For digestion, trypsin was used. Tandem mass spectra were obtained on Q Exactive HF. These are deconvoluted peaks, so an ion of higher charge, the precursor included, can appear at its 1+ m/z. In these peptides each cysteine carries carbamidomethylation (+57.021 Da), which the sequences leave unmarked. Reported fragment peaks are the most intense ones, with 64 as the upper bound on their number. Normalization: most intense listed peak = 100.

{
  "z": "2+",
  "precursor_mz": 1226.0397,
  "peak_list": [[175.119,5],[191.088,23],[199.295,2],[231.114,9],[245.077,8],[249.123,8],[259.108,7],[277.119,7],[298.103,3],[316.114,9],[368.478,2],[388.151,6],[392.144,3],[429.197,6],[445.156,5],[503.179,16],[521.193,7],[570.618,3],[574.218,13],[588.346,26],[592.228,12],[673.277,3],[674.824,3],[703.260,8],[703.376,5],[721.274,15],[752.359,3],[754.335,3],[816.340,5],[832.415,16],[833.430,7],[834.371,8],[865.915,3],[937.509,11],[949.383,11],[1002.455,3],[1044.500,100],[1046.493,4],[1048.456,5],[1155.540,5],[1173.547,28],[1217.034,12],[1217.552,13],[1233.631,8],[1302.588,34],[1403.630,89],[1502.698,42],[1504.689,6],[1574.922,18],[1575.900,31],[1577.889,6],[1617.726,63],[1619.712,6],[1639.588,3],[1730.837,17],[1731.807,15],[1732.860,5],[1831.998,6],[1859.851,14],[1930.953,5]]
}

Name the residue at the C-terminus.
K = lysine.

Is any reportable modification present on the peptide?
Negative.

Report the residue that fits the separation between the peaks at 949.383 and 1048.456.
The difference is 99.073, which corresponds to valine (V), residue mass 99.068.

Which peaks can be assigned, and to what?
588.346 y5
703.376 y6 +D
832.415 y7 +E
1044.500 y9 +PD
1173.547 y10 +E
1302.588 y11 +E
1403.630 y12 +T
1502.698 y13 +V
1617.726 y14 +D
1730.837 y15 +L
865.915 y15^2
1859.851 y16 +E
277.119 b2 +EF
521.193 b4 +ED
592.228 b5 +A
721.274 b6 +E
949.383 b8 +LD
1048.456 b9 +V
1155.540 y10-H2O
259.108 b2-H2O
388.151 b3-H2O
503.179 b4-H2O
574.218 b5-H2O
703.260 b6-H2O
816.340 b7-H2O
249.123 a2
1217.034 precursor-H2O^2
245.077 internal ED
298.103 internal EDA-H2O
316.114 internal EDA
392.144 internal FED
429.197 internal DAEL
445.156 internal EDAE

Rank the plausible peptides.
{"EFEDAELDVTEEPDEDERVGK": "99%"}

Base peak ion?
Peak m/z 1044.500 -> y9: the last 9 residues (PDEDERVGK), charge 1+.

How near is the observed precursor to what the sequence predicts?
+1.6 ppm, based on a calculated m/z of 1226.0377.

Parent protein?
Uncharacterized protein (SRIMR7_36295, A0ABY3ZGP8), residues 18 to 38.

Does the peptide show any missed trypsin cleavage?
1, after R18.